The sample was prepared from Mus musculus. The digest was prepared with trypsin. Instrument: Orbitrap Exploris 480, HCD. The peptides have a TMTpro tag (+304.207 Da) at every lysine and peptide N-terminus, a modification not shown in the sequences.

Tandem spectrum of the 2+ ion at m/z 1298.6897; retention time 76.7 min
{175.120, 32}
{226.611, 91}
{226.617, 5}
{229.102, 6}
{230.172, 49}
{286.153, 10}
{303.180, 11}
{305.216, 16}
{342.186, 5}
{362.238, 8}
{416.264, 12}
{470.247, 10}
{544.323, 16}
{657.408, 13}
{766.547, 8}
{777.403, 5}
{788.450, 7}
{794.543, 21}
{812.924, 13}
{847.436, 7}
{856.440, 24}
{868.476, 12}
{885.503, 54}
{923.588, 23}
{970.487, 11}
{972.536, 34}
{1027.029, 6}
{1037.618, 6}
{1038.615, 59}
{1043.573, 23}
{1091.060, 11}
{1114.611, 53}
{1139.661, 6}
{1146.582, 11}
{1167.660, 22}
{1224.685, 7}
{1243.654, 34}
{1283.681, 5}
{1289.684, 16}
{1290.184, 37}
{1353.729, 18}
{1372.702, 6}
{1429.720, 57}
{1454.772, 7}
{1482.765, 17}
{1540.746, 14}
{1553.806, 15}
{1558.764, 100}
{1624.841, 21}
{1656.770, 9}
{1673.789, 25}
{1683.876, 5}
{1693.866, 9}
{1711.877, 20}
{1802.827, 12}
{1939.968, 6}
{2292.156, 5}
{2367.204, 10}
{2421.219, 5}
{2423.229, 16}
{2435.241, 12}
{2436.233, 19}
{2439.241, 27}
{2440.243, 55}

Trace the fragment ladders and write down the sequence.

Given a precursor m/z of 1298.6897 and a charge of 2+, the neutral mass equals 2595.365 Da.

Start at 19.018 (water plus a proton) and follow the y series from the C-terminus:
y1 175.120: +156.102 = R
y2 303.180: +128.060 = Q
y3 416.264: +113.084 = L/I
y4 544.323: +128.059 = Q
y5 657.408: +113.085 = L/I
y6 788.450: +131.042 = M
y7 885.503: +97.053 = P
y8 972.536: +87.033 = S
y9 1043.573: +71.037 = A
y10 1114.611: +71.038 = A
y11 1243.654: +129.043 = E
y12 1372.702: +129.048 = E
y13 1429.720: +57.018 = G
y14 1558.764: +129.044 = E
y15 1673.789: +115.025 = D
y16 1802.827: +129.038 = E
Difference between MH+ and the last y ion: 793.55 = a gap (could be G + K(+304.21), after taking off the terminal +304.21, in either order)

Series: b; read from: N-terminus; start: a proton (1.007):
b1 362.238: +361.231 = G with the terminal +304.21
b2 794.543: +432.305 = K(+304.21)
b3 923.588: +129.045 = E
b4 1038.615: +115.027 = D
b5 1167.660: +129.045 = E
b6 1224.685: +57.025 = G
b7 1353.729: +129.044 = E
b8 1482.765: +129.036 = E
b9 1553.806: +71.041 = A
b10 1624.841: +71.035 = A
b11 1711.877: +87.036 = S
b13 1939.968: +228.091 = a gap (could be M + P, or N + N, in either order)

GKEDEGEEAASPMLQIQR is the matched peptide, and its calculated mass is 2595.346 Da. The mass differences alone cannot distinguish L from I.

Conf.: 99%
Ion assignments:
m/z 175.12: y1
m/z 229.10: int PM
m/z 286.15: y2-NH3
m/z 303.18: y2
m/z 305.22: whole tag
m/z 342.19: int PML
m/z 362.24: b1
m/z 416.26: y3
m/z 470.25: int PMLQ
m/z 544.32: y4
m/z 657.41: y5
m/z 766.55: a2
m/z 777.40: b9^2
m/z 788.45: y6
m/z 794.54: b2
m/z 812.92: b10^2
m/z 847.44: b11-H2O^2
m/z 856.44: b11^2
m/z 868.48: y7-NH3
m/z 885.50: y7
m/z 923.59: b3
m/z 970.49: b13^2
m/z 972.54: y8
m/z 1027.03: b14^2
m/z 1038.62: b4
m/z 1043.57: y9
m/z 1091.06: b15^2
m/z 1114.61: y10
m/z 1139.66: a5
m/z 1167.66: b5
m/z 1224.69: b6
m/z 1243.65: y11
m/z 1289.68: precursor-H2O^2
m/z 1290.18: precursor-NH3^2
m/z 1353.73: b7
m/z 1372.70: y12
m/z 1429.72: y13
m/z 1454.77: a8
m/z 1482.77: b8
m/z 1540.75: y14-H2O
m/z 1553.81: b9
m/z 1558.76: y14
m/z 1624.84: b10
m/z 1656.77: y15-NH3
m/z 1673.79: y15
m/z 1683.88: a11
m/z 1693.87: b11-H2O
m/z 1711.88: b11
m/z 1802.83: y16
m/z 1939.97: b13